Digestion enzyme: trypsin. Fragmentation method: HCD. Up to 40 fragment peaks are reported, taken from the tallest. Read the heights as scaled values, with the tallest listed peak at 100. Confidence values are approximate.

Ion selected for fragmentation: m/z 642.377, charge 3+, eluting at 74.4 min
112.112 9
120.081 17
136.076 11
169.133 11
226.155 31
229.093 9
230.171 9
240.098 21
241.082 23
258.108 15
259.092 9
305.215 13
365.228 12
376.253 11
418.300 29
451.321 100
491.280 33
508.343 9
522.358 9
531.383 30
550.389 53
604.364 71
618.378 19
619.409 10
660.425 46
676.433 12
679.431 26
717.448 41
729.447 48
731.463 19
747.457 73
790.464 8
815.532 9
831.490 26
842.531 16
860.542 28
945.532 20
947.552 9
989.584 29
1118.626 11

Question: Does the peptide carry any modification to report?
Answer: Yes, the following: a TMTpro tag on the N-terminus and a TMTpro tag on K11.

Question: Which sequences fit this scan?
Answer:
1) [+304.2071]-LLESLEEQEVK[+304.2071] 0.99

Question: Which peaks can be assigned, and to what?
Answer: [(451.32, "y1"), (747.46, "b4"), (550.39, "y2"), (729.45, "b4-18"), (660.43, "b3"), (531.38, "b2"), (989.58, "b6"), (418.30, "b1"), (860.54, "b5"), (679.43, "y3"), (241.08, "EE-18 internal"), (240.10, "EQ-18 internal"), (842.53, "b5-18"), (258.11, "EQ internal"), (305.22, "intact tag"), (1118.63, "b7"), (259.09, "EE internal"), (790.46, "y4-17")]

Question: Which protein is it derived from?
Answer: Ankyrin repeat domain-containing protein 46 (ANKRD46, Q86W74), residues 127 to 137.

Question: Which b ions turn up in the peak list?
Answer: b1, b2, b3, b4, b5, b6 and b7.